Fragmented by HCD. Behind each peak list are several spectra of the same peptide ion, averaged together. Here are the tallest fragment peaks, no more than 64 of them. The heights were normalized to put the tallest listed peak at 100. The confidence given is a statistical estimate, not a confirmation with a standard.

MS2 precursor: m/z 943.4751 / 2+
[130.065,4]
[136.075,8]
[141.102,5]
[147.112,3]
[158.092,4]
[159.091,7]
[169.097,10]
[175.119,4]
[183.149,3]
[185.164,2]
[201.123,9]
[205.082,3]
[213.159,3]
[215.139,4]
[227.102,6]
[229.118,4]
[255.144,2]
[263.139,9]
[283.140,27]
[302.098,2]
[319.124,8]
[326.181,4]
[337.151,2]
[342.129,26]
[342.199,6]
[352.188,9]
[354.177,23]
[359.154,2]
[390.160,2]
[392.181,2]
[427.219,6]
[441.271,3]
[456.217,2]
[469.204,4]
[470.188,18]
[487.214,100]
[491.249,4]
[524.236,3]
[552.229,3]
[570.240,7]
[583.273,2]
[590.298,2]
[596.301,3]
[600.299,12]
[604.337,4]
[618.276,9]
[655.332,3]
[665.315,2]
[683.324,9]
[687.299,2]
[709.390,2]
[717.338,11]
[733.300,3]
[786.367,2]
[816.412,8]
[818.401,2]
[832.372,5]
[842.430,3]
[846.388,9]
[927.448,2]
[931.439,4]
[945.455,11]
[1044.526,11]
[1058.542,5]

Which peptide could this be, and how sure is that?
DLPEDIYVVIEIPANAD (confident)

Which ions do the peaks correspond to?
487.214 is y5, 283.140 is internal PAN, 342.129 is internal PED, 354.177 is internal PANA, 470.188 is y5-NH3, 600.299 is y6, 945.455 is b8, 1044.526 is b9, 717.338 is internal PEDIYV, 169.097 is internal PA, 683.324 is b6, 201.123 is a2, 618.276 is internal PEDIY, 263.139 is internal YV, 846.388 is b7, 319.124 is y3, 136.075 is imm. Y, 570.240 is b5, 227.102 is internal PE, 342.199 is internal VIE, 141.102 is internal PA-CO, 469.204 is y5-H2O, 229.118 is b2, 491.249 is internal DIYV, 552.229 is b5-H2O, 213.159 is internal VI, 205.082 is y2, 842.430 is y8, 655.332 is a6, 441.271 is internal VVIE, 927.448 is b8-H2O, 392.181 is internal DIY, 302.098 is y3-NH3, 665.315 is b6-H2O, 583.273 is y6-NH3, 185.164 is internal VI-CO, 390.160 is y4, 818.401 is a7

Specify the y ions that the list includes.
y2, y3, y4, y5, y6 and y8.

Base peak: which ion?
The ion y5 accounts for m/z 487.214: the last 5 residues (PANAD), charge 1+.

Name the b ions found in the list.
b2, b5, b6, b7, b8 and b9.